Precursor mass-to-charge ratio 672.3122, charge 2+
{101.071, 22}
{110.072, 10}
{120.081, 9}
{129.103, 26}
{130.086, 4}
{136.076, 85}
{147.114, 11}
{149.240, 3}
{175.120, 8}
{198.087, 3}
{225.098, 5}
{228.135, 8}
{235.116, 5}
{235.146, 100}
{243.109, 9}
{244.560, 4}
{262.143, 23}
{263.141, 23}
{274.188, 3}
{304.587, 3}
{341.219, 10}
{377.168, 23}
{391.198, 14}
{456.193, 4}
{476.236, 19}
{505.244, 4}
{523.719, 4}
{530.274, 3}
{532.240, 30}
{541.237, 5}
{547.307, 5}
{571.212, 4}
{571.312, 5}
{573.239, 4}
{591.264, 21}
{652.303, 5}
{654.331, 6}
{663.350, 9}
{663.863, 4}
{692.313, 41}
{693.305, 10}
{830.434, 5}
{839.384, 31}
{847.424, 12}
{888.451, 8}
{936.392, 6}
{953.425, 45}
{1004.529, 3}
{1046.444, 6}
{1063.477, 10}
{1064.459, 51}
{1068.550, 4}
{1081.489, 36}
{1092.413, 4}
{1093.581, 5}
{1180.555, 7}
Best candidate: YVQNFTDVDDK
Conf.: 99%
Modifications: none
Molecular formula: C59H86N14O22
Calculated mass: 1342.6041 Da
Share of listed intensity explained: 73%
Backbone bonds with an ion: 10 of 10
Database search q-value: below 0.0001
Organism: Acididesulfobacillus acetoxydans
Observed mass: 1342.610 Da
Labelled peaks:
{101.071, 22} (Imm-Q)
{110.072, 10} (unknown)
{120.081, 9} (Imm-F)
{129.103, 26} (y1-H2O)
{130.086, 4} (y1-NH3)
{136.076, 85} (Imm-Y)
{147.114, 11} (y1)
{149.240, 3} (unknown)
{175.120, 8} (unknown)
{198.087, 3} (unknown)
{225.098, 5} (unknown)
{228.135, 8} (internal-VQ)
{235.116, 5} (unknown)
{235.146, 100} (a2)
{243.109, 9} (internal-QN)
{244.560, 4} (unknown)
{262.143, 23} (y2)
{263.141, 23} (b2)
{274.188, 3} (unknown)
{304.587, 3} (unknown)
{341.219, 10} (unknown)
{377.168, 23} (y3)
{391.198, 14} (b3)
{456.193, 4} (unknown)
{476.236, 19} (y4)
{505.244, 4} (b4)
{523.719, 4} (unknown)
{530.274, 3} (unknown)
{532.240, 30} (y9-H2O 2+)
{541.237, 5} (unknown)
{547.307, 5} (unknown)
{571.212, 4} (unknown)
{571.312, 5} (unknown)
{573.239, 4} (unknown)
{591.264, 21} (y5)
{652.303, 5} (unknown)
{654.331, 6} (unknown)
{663.350, 9} (unknown)
{663.863, 4} (unknown)
{692.313, 41} (y6)
{693.305, 10} (unknown)
{830.434, 5} (unknown)
{839.384, 31} (y7)
{847.424, 12} (unknown)
{888.451, 8} (unknown)
{936.392, 6} (y8-NH3)
{953.425, 45} (y8)
{1004.529, 3} (unknown)
{1046.444, 6} (unknown)
{1063.477, 10} (y9-H2O)
{1064.459, 51} (unknown)
{1068.550, 4} (unknown)
{1081.489, 36} (y9)
{1092.413, 4} (unknown)
{1093.581, 5} (unknown)
{1180.555, 7} (y10)

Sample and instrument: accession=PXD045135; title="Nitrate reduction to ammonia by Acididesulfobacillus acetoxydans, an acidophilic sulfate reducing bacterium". The sample is from Acididesulfobacillus acetoxydans. Sample conditions: strain: DSM 29876; material: cells; medium: anoxic basal medium with glycerol and yeast extract; time: mid-exponential phase; treatment: nitrate as electron acceptor (20 mM nitrate). For digestion, trypsin was used. Instrument: Orbitrap Exploris 480; fragmentation: HCD.